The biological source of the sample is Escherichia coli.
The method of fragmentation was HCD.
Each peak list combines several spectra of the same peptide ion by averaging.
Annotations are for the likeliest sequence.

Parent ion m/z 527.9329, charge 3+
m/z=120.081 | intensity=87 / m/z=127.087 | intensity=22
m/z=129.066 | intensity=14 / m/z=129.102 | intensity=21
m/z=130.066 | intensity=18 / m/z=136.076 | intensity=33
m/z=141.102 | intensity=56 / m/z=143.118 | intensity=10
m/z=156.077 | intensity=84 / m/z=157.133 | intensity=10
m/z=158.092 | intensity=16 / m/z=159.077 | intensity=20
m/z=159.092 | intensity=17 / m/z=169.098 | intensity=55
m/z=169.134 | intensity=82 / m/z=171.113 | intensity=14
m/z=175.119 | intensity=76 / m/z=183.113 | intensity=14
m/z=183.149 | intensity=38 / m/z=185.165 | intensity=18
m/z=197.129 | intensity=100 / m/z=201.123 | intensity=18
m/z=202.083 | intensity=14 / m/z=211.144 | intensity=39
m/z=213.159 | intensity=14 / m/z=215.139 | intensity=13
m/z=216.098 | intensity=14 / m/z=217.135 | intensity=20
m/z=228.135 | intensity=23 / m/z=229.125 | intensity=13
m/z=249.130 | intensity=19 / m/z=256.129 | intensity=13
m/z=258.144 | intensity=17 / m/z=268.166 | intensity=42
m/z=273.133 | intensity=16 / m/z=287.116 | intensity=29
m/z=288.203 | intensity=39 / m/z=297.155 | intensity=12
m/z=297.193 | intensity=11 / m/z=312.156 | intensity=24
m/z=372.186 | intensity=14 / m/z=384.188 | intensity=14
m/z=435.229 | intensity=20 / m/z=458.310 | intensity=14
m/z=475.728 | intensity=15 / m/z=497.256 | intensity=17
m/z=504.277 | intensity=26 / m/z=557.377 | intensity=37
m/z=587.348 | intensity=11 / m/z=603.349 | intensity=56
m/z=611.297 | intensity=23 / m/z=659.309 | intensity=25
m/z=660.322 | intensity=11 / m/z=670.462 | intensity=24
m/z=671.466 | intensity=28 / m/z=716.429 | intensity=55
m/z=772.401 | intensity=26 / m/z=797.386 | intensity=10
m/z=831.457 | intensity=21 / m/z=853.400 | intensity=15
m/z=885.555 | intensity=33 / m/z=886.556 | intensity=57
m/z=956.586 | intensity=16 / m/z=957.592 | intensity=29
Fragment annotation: imm(F) at 120.081, y1 at 156.077, b2 at 228.135, y4++ at 249.130, y2 at 287.116, b3-H2O at 297.155, y10++ at 475.728, y4 at 497.256, y6 at 611.297, y9 at 853.400
Top hit: LNSAVFPGGQGGPLMH (good)
Modified residues: none
Elemental formula: C70H108N20O20S
Bond coverage: 7 of 15
Organism: Escherichia coli
Stretches of unproven order: L1-N2, S3-F6, G8-Q10, P13-L14